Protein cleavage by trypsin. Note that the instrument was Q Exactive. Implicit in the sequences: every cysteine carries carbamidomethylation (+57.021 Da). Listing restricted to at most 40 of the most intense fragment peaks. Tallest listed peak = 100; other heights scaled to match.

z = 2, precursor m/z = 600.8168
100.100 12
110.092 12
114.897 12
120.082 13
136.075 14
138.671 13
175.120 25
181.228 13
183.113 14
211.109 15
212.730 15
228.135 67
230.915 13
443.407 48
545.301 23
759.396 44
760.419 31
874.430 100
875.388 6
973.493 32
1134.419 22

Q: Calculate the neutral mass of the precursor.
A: Neutral mass = 2 × (m/z − 1.00728) = 1199.619 Da.

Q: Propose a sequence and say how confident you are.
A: {"INVDVDEAVAR": 0.99}

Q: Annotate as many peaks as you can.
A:
175.120  y1
545.301  y5
759.396  y7
874.430  y8
973.493  y9
228.135  b2
211.109  b2-NH3

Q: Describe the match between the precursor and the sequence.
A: Error in ppm: +3.7 (calculated m/z 600.8146).

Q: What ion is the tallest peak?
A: m/z: 874.430 | Ion: y8 | Description: the last 8 residues (DVDEAVAR), charge 1+